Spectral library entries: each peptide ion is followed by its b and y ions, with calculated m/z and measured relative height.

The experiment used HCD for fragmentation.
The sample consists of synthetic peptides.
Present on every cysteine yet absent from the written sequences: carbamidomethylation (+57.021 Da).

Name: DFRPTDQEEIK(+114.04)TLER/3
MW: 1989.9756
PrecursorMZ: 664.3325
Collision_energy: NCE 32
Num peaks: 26
175.1190 24 y(1)
263.1026 5 b(2)
304.1616 18 y(2)
309.1557 2 b(5)^2
366.6692 4 b(6)^2
380.7192 12 y(5)^2
417.2456 25 y(3)
419.2037 30 b(3)
430.6985 5 b(7)^2
437.2613 16 y(6)^2
495.2198 10 b(8)^2
518.2933 99 y(4)
559.7411 4 b(9)^2
617.3042 24 b(5)
732.3311 67 b(6)
737.3521 2 b(11)^2
760.4312 100 y(5)
786.8969 2 y(12)^2
860.3897 39 b(7)
864.9474 3 y(13)^2
873.5153 56 y(6)
989.4323 40 b(8)
1002.5579 29 y(7)
1118.4749 53 b(9)
1131.6005 9 y(8)
1231.5590 16 b(10)

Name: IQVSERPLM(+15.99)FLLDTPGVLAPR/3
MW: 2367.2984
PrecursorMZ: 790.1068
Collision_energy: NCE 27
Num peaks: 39
242.1499 64 b(2)
272.1717 7 y(2)
341.2183 13 b(3)
343.2088 7 y(3)
355.2214 31 y(7)^2
405.7452 7 y(8)^2
428.2504 1 b(4)
456.2929 9 y(4)
519.8007 1 y(10)^2
535.7868 23 b(9)^2
555.3613 4 y(5)
609.3210 47 b(10)^2
612.3828 10 y(6)
665.8630 27 b(11)^2
709.4355 100 y(7)
713.3940 8 b(6)
722.4050 9 b(12)^2
723.3947 3 y(13)^2
779.9185 9 b(13)^2
810.4832 32 y(8)
828.4631 1 y(15)^2
830.4424 20 b(14)^2
906.5137 3 y(16)^2
923.5309 3 b(8)
925.5101 54 y(9)
971.0350 4 y(17)^2
1014.5510 38 y(18)^2
1038.5942 41 y(10)
1064.0852 81 y(19)^2
1070.5663 7 b(9)
1128.1145 5 y(20)^2
1151.6783 4 y(11)
1217.6348 7 b(10)
1298.7467 3 y(12)
1330.7188 10 b(11)
1443.8029 5 b(12)
1445.7821 1 y(13)
1558.8298 3 b(13)
1659.8774 5 b(14)

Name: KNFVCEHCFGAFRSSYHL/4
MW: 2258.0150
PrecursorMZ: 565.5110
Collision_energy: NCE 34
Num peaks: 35
132.1019 78 y(1)
243.1452 15 b(2)
269.1608 100 y(2)
390.2136 7 b(3)
432.2242 7 y(3)
455.2325 4 y(7)^2
458.2107 19 b(7)^2
489.2820 11 b(4)
494.5630 22 y(12)^3
519.2562 19 y(4)
538.2260 15 b(8)^2
580.9293 7 b(14)^3
590.9207 44 y(14)^3
592.7960 30 y(10)^2
606.2882 11 y(5)
609.9400 19 b(15)^3
623.9435 33 y(15)^3
664.2944 22 b(16)^3
672.8113 41 y(11)^2
672.9663 26 y(16)^3
675.7896 11 b(11)^2
710.9806 26 y(17)^3
741.3408 37 y(12)^2
762.3893 4 y(6)
778.3552 11 b(6)
805.8621 11 y(13)^2
870.8903 4 b(14)^2
885.8774 48 y(14)^2
909.4577 4 y(7)
914.4063 15 b(15)^2
915.4141 11 b(7)
935.4116 26 y(15)^2
995.9380 7 b(16)^2
1037.5164 11 y(9)
1184.5847 7 y(10)

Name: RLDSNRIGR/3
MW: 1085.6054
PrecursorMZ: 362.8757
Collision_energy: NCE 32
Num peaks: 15
173.1159 2 y(3)^2
175.1190 45 y(1)
232.1404 63 y(2)
251.1664 2 y(4)^2
270.1924 15 b(2)
308.1879 5 y(5)^2
345.2245 47 y(3)
351.7039 100 y(6)^2
371.7014 16 b(6)^2
385.2194 72 b(3)
409.2174 24 y(7)^2
456.7541 9 b(8)^2
465.7594 59 y(8)^2
472.2514 25 b(4)
586.2944 24 b(5)

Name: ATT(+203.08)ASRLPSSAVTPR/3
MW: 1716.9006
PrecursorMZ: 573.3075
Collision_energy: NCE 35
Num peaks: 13
173.0921 52 b(2)
175.1190 37 y(1)
272.1717 30 y(2)
373.2194 14 y(3)
472.2878 10 y(4)
543.3250 10 y(5)
585.8331 41 y(11)^2
621.3517 44 y(12)^2
630.3569 41 y(6)
717.3890 12 y(7)
773.4152 67 y(13)^2
814.4418 100 y(8)
927.5258 40 y(9)